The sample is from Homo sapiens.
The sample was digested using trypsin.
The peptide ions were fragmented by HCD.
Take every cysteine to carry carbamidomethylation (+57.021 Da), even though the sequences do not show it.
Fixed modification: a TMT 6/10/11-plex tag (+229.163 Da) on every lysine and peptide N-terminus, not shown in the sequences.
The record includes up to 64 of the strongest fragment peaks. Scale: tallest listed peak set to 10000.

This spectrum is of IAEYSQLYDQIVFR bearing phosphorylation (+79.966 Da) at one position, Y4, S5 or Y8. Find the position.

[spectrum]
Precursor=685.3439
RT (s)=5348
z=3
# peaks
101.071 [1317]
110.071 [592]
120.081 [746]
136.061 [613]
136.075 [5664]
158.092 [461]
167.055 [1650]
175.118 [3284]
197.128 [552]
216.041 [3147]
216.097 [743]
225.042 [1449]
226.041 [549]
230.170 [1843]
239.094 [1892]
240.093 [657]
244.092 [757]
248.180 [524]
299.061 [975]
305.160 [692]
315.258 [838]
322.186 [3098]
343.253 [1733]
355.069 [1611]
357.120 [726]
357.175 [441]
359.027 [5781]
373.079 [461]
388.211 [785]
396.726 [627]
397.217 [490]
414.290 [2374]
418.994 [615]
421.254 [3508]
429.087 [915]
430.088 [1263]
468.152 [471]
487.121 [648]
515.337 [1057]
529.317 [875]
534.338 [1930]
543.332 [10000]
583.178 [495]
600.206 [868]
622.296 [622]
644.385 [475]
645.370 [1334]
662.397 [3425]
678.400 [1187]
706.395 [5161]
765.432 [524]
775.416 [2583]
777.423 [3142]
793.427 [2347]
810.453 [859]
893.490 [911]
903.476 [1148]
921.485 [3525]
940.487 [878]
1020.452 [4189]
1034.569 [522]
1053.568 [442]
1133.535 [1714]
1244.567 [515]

Take b5 at 793.427, b6 at 921.485 and y7 at 1020.452: this evidence fits Y8 and not S5. Evidence: b4 at 706.395, b6 at 921.485 and y7 at 1020.452. Fits Y8. Does not fit Y4. So it is Y8: IAEYSQLY[Phospho]DQIVFR.

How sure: high, 99%
Fragment assignments: {"immonium Q": 101.071, "immonium F": 120.081, "immonium Y": 136.075, "y1-NH3": 158.092, "y1": 175.118, "immonium Y(ph)": 216.041, "int SQ": 216.097, "intact tag": 230.170, "int DQ": 244.092, "y2-NH3": 305.160, "a1": 315.258, "y2": 322.186, "b1": 343.253, "int LY[Phospho]": 357.120, "int DQI": 357.175, "b2": 414.290, "y3": 421.254, "int Y[Phospho]DQ": 487.121, "a3": 515.337, "y4": 534.338, "b3": 543.332, "int QLY[Phospho]D": 600.206, "y9-H2O^2+": 622.296, "y5-NH3": 645.370, "y5": 662.397, "a4": 678.400, "b4": 706.395, "a5": 765.432, "b5-H2O": 775.416, "y6": 777.423, "b5": 793.427, "a6": 893.490, "b6-H2O": 903.476, "b6": 921.485, "y7": 1020.452, "b7": 1034.569, "y8": 1133.535, "y9-NH3": 1244.567}